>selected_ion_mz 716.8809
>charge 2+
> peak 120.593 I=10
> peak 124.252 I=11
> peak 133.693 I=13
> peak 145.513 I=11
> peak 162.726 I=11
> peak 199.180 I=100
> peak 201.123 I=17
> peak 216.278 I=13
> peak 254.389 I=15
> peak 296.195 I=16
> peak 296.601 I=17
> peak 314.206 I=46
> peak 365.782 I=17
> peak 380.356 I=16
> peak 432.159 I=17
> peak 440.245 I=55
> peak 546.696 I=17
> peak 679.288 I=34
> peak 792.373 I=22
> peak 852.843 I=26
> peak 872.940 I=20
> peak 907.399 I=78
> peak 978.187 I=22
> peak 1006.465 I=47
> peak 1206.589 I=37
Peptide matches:
* LLSLVDLASDDSGK (0.90)
Calculated mass: 1431.7457 Da | Explained intensity: 58% | Bonds covered: 6 of 13 | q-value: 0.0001 | Precursor neutral mass: 1431.747 Da | Stretches of unproven order: A8-K14
Peak annotations: y7 679.288, y8 792.373, y9 907.399, y10 1006.465, y12 1206.589, b3 314.206, b3-H2O 296.195, a2 199.180, LS internal 201.123

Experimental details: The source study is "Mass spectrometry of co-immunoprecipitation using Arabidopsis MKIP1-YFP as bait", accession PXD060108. The sample under study is from Arabidopsis thaliana. The sample: strain: Col-0; extract: anti-YFP co-immunoprecipitate. Proteolysis: trypsin. Instrument for these spectra: Q Exactive. Fragment peaks have been charge-reduced to 1+ wherever their charge could be determined.